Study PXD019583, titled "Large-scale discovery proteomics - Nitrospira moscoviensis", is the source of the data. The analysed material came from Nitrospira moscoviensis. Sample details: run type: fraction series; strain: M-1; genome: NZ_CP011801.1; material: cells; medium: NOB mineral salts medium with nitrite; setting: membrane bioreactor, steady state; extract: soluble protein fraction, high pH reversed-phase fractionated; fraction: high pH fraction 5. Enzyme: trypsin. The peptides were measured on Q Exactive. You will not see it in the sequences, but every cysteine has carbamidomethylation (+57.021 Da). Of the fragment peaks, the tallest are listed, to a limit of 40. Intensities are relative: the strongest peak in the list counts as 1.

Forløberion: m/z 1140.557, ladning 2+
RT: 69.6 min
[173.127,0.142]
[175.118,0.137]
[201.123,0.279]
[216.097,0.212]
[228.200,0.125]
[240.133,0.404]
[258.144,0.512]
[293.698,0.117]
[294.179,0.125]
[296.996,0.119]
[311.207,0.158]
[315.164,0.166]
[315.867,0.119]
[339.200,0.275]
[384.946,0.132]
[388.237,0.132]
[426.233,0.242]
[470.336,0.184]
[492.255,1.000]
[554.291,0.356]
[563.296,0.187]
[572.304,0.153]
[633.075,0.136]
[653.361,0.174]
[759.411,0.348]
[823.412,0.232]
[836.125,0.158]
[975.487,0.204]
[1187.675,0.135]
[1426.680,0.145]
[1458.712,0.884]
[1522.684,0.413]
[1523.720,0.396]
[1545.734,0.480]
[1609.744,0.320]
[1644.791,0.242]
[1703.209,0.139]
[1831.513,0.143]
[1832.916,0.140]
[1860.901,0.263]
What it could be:
#1 GVTVNTVSPGLTDTDM(ox)LAPGYR (highly likely, 90%)
Modifications: oxidation on M16; Matched intensity: 52%; Bonds covered: 7 of 21; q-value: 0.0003; Protein match: Putative oxidoreductase (NITMOv2_0018, A0A0K2G7A5); Location: 176-197; Neutral mass: 2279.099 Da
Labelled peaks:
ion	m/z
y1	175.118
b3-H2O	240.133
b3	258.144
internal TVN	315.164
b4-H2O	339.200
y4	492.255
b6-H2O	554.291
y5	563.296
b6	572.304
b7-H2O	653.361
y7-CH4SO	759.411
y7	823.412
y9-CH4SO	975.487
y14-CH4SO	1458.712
y15	1609.744